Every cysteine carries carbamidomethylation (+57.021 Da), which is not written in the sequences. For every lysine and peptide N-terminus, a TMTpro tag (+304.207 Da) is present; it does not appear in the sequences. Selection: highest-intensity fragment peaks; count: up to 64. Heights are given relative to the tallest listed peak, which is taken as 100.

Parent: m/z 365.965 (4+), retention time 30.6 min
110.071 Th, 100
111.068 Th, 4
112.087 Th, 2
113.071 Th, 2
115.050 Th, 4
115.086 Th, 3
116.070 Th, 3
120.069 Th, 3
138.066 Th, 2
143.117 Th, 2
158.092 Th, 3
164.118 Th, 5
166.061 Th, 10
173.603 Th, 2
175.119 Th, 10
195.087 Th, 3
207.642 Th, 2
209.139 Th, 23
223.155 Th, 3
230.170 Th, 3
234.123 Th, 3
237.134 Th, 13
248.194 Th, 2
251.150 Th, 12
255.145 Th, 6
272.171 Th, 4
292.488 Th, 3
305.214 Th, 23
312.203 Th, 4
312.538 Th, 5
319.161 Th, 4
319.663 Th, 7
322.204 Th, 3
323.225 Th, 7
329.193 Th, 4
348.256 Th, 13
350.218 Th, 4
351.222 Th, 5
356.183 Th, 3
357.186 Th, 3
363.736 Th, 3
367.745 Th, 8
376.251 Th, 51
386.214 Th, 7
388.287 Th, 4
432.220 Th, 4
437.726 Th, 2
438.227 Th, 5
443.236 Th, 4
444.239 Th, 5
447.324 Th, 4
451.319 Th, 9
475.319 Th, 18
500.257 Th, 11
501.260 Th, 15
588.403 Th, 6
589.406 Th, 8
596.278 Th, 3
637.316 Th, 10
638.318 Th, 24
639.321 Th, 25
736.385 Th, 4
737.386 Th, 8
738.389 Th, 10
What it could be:
1. AVLHVHGGGGPR 99%
Calculated mass: 1459.8333 Da
Explained intensity: 61%
Bonds covered: 11 of 11
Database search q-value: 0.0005
Source protein: Basement membrane-specific heparan sulfate proteoglycan core protein (HSPG2, P98160)
Residues: 1946-1957
Taxon: Homo sapiens
Order taken from the database: none
Peaks accounted for:
- 175.119: y1
- 272.171: y2
- 329.193: y3
- 386.214: y4
- 443.236: y5
- 500.257: y6
- 637.316: y7
- 319.161: y7++
- 736.385: y8
- 376.251: b1
- 475.319: b2
- 588.403: b3
- 158.092: y1-NH3
- 255.145: y2-NH3
- 348.256: a1
- 447.324: a2
- 115.050: internal GG
- 195.087: internal HG
- 209.139: internal HV-CO
- 223.155: internal LH-CO
- 237.134: internal HV
- 251.150: internal LH
- 350.218: internal VLH
- 110.071: imm H
- 112.087: imm R-NH3
- 305.214: intact tag

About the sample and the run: Taxonomy: Homo sapiens. Cleaved with trypsin. Instrument: Orbitrap Exploris 480, HCD.